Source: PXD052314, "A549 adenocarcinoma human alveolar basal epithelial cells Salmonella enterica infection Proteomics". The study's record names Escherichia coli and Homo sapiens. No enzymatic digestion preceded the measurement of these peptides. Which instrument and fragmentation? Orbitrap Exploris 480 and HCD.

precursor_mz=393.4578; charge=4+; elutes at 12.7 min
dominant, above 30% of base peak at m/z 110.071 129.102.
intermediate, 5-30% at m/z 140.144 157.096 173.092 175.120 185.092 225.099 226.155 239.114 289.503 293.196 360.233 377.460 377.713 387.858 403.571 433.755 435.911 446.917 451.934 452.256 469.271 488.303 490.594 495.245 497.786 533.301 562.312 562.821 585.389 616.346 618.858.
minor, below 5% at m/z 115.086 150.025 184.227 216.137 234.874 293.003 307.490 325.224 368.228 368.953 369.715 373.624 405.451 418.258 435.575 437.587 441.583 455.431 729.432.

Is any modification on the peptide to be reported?
Yes, namely oxidation on M2.

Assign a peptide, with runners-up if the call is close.
TM[Oxidation]EKAGAHLQGGAKR
Estimated confidence: near certain

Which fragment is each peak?
110.071 (Imm-H), 175.120 (y1), 185.092 (b2-CH4SO), 216.137 (y4++), 289.503 (y8+++), 377.460 (precursor-CH4SO++++), 377.713 (precursor-CH4SO++++ isotope), 433.755 (y8++), 441.583 (y13+++), 469.271 (y9++), 488.303 (y5), 490.594 (y14+++), 497.786 (y10++), 533.301 (y11++), 616.346 (y6), 729.432 (y7)

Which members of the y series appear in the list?
y1, y4, y5, y6, y7, y8, y9, y10, y11, y13 and y14.

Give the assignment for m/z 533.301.
At m/z 533.301 the ion is y11++, which denotes the last 11 residues (AGAHLQGGAKR), charge 2+.